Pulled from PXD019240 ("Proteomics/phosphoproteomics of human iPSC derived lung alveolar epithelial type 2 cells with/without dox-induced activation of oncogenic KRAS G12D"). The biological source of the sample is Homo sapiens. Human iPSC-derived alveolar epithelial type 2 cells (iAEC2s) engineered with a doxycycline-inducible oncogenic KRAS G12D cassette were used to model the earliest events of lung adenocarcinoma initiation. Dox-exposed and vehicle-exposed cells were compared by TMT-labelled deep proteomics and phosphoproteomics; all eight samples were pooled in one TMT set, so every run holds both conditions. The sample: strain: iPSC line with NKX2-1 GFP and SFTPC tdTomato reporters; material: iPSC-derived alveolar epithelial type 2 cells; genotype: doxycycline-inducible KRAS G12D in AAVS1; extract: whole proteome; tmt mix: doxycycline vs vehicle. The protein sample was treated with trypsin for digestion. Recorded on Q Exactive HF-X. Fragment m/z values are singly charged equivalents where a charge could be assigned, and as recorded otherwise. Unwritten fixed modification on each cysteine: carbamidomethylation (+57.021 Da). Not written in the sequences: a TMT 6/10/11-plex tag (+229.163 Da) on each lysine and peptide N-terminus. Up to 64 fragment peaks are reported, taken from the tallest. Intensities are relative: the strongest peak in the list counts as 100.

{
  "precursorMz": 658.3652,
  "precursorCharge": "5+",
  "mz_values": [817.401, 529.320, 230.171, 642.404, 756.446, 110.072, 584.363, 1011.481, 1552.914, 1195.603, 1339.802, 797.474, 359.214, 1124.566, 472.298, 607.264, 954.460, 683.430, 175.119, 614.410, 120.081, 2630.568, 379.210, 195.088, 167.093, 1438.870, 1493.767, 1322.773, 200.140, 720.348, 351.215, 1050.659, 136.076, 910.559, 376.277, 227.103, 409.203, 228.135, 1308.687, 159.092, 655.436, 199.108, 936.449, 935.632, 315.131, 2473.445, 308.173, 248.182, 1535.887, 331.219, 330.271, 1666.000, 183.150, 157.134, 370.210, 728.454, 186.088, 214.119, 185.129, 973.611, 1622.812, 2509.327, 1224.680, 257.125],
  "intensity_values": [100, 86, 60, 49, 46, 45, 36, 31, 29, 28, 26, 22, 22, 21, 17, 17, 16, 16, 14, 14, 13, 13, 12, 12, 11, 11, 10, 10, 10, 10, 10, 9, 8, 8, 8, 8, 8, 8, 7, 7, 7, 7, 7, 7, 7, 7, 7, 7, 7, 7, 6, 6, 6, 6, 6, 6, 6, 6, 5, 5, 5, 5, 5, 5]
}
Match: ELGLNPEKVNIEGGAIALGHPLGASGCR
Certainty: very strong
Not ruled out: nothing close
Chemical formula: C137[13C]8H241N39[15N]2O43S; Calculated mass: 3286.7862 Da; Precursor error: +1.0 ppm; Matched intensity: 87%; Bond coverage: 19 of 27; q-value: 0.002; Species: Homo sapiens
Assignments: 817.401 [y8]; 529.320 [b3]; 230.171 [cleaved tag]; 642.404 [b4]; 756.446 [b5]; 110.072 [imm H]; 584.363 [int. PEK]; 1011.481 [y10]; 1552.914 [b10]; 1195.603 [y12]; 1339.802 [b8]; 797.474 [int. PEKVN]; 359.214 [b1]; 1124.566 [y11]; 472.298 [b2]; 607.264 [y6]; 954.460 [y9]; 683.430 [int. PEKV]; 175.119 [y1]; 614.410 [a4]; 379.210 [int. ALGH]; 195.088 [int. GH]; 167.093 [int. GH-CO]; 1438.870 [b9]; 1493.767 [y16]; 1322.773 [b8-NH3]; 200.140 [int. LN-CO]; 720.348 [y7]; 910.559 [int. PEKVNI]; 227.103 [int. PE]; 409.203 [y8++]; 228.135 [int. LN]; 1308.687 [y13]; 199.108 [int. PE-CO]; 936.449 [y9-H2O]; 315.131 [int. EGGA]; 308.173 [int. LGH]; 1535.887 [b10-NH3]; 331.219 [a1]; 1666.000 [b11]; 157.134 [int. AI-CO]; 728.454 [a5]; 186.088 [int. GGA]; 214.119 [int. VN]; 185.129 [int. AI]; 1622.812 [y17]